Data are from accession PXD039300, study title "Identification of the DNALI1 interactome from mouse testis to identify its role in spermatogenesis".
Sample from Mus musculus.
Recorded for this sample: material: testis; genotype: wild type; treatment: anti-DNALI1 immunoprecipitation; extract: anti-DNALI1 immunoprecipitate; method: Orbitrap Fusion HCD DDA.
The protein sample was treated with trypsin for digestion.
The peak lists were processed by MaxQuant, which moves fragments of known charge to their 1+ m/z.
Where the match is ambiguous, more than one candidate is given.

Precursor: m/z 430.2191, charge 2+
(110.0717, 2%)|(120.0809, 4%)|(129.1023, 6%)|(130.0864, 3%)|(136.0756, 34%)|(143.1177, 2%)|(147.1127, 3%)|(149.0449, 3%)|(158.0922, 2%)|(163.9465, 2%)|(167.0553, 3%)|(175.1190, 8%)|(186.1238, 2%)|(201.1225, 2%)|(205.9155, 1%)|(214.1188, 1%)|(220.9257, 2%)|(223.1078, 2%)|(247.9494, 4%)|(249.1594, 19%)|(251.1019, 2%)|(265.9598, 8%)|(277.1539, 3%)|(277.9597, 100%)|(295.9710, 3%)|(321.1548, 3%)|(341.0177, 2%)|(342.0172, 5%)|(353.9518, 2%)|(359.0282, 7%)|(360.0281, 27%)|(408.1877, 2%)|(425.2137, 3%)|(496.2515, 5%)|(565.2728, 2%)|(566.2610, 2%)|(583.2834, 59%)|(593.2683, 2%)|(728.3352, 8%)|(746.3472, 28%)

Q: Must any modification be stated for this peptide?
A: No, none.

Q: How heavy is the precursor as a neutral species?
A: Applying (m/z − 1.00728) × 2 yields 858.424 Da.

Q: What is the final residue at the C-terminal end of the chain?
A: R = arginine.

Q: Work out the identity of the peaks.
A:
583.2834  y5
136.0756  imm Y
746.3472  y6
249.1594  a2
728.3352  y6-H2O
175.1190  y1
496.2515  y4
277.1539  b2
321.1548  y2-NH3
425.2137  y3
408.1877  y3-NH3
251.1019  int(YS)
223.1078  int(YS-CO)
158.0922  y1-NH3
565.2728  y5-H2O
566.2610  y5-NH3

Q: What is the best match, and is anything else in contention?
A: IYSASYR [very high, 99%]

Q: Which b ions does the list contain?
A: b2.

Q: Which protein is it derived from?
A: Immunoglobulin kappa chain variable 6-17 (Igkv6-17, P01633), residues 89 to 95 (not unique: other genes encoding it, 1).

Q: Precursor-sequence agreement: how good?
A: Error in ppm: +0.1 (calculated m/z 430.2191).

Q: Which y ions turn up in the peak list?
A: y1, y3, y4, y5 and y6.